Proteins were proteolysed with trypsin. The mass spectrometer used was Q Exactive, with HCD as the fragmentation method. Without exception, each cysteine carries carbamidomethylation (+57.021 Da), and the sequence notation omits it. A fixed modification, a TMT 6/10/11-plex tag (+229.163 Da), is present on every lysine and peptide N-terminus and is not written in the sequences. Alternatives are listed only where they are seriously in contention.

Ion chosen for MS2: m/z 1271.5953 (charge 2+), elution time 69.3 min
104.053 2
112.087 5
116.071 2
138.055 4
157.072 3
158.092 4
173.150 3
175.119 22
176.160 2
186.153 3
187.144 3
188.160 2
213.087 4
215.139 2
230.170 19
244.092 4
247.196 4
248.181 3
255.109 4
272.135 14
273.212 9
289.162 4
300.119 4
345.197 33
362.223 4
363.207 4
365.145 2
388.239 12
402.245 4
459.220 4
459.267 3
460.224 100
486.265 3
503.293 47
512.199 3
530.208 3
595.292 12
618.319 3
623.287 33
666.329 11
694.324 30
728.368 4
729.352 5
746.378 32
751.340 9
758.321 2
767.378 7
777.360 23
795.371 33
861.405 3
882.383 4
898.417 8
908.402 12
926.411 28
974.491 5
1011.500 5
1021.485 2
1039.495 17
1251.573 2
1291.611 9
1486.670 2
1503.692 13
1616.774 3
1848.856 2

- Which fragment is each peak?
  y1+ +R	175.119
y2+ +N	289.162
y3+ +I	402.245
y4+ +T	503.293
y5+ +D	618.319
y6+ +Q	746.378
y7+ +D	861.405
y8+ +I	974.491
y11+ +STE	1291.611
y13+ +PD	1503.692
y14+ +L	1616.774
y16+ +TM	1848.856
b1+ +N(deam)	345.197
b2+ +D	460.224
b3+ +Y	623.287
b4+ +A	694.324
b5+ +T	795.371
b6+ +M	926.411
b7+ +L	1039.495
b9+ +PD	1251.573
y1-NH3+	158.092
y2-NH3+	272.135
y4-NH3+	486.265
y6-H2O+	728.368
y6-NH3+	729.352
y13-NH3+	1486.670
b5-H2O+	777.360
b6-H2O+	908.402
b7-H2O+	1021.485
a3+	595.292
a4+	666.329
a5+	767.378
a6+	898.417
a7+	1011.500
internal-TI-CO	187.144
internal-PD	213.087
internal-TI	215.139
internal-DQ	244.092
internal-PDS	300.119
internal-PDSTE	530.208
immonium M	104.053
immonium R-NH3	112.087
whole tag	230.170

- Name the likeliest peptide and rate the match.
  N(deam)DYATMLPDSTEIDQDTINR, 0.99

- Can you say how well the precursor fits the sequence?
  Using the theoretical m/z of 1271.5945, one obtains an error of +0.7 ppm.

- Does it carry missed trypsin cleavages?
  None were missed.

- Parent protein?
  Collagen alpha-2(VI) chain (COL6A2, P12110), residues 214 to 233.